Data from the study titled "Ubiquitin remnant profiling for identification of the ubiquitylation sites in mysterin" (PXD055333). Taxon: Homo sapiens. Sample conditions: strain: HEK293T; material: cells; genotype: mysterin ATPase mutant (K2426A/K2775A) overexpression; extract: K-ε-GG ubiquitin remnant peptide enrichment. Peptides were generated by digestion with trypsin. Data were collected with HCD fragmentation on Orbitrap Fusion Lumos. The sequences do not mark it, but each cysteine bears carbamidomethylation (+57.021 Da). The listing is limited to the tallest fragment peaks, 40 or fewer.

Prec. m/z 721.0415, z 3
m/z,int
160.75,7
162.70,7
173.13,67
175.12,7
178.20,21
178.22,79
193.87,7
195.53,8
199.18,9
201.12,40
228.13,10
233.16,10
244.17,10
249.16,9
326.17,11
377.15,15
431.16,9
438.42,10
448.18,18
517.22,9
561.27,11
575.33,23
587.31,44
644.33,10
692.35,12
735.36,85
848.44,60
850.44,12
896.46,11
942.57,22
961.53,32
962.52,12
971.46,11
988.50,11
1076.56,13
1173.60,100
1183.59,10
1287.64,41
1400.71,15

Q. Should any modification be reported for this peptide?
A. Yes, namely a diglycine remnant of ubiquitin on K17.

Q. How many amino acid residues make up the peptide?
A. A total of 18 residues.

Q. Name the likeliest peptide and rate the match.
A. SLIDNFALNPDILCSAK[GG]R (prob. 99%)

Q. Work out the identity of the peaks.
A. [(173.13, "a2"), (175.12, "y1"), (201.12, "b2"), (228.13, "internal LN"), (377.15, "internal DNF"), (448.18, "internal DNFA"), (575.33, "y4"), (587.31, "y9(2+)"), (644.33, "y10(2+)"), (692.35, "y11-NH3(2+)"), (735.36, "y5"), (848.44, "y6"), (961.53, "y7"), (988.50, "b9"), (1076.56, "y8"), (1173.60, "y9"), (1287.64, "y10")]

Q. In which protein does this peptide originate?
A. Telomere-associated protein RIF1 (RIF1, Q5UIP0), residues 299 to 316.

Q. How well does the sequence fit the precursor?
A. theoretical_mz=721.0405; error=+1.4 ppm.